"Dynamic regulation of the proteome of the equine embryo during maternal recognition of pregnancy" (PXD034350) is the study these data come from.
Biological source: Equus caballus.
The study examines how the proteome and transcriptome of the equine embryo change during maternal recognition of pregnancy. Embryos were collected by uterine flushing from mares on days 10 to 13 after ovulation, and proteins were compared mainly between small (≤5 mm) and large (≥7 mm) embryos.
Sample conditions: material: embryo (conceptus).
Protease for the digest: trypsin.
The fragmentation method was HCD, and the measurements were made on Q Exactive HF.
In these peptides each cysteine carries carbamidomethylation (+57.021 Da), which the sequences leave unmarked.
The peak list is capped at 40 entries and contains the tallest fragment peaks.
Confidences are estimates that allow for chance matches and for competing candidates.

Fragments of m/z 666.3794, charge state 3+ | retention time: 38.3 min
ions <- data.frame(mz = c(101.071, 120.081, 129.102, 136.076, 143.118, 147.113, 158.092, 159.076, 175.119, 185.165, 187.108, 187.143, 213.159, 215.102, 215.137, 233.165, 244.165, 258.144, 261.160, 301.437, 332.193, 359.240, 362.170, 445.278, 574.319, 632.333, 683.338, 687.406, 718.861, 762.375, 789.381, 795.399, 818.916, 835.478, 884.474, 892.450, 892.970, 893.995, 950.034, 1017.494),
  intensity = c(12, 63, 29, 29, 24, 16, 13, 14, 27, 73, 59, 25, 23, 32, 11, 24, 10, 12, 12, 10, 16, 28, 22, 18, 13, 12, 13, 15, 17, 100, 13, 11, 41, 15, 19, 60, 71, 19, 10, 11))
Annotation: 147.113 (y1 +K) | 332.193 (y3 +GQ) | 445.278 (y4 +L) | 574.319 (y5 +E) | 687.406 (y6 +I) | 835.478 (y15^2) | 213.159 (b2 +VI) | 129.102 (y1-18) | 258.144 (y2-17) | 884.474 (y16-17^2) | 185.165 (a2) | 101.071 (Imm-Q)
Possible identities:
* VIDTSLTRDPLVIELGQK - fairly confident
Molecular formula: C88H153N23O29; Calculated mass: 1996.1205 Da; Precursor error: -2.0 ppm; Explained intensity: 25%; Cleavages seen: 7 of 17; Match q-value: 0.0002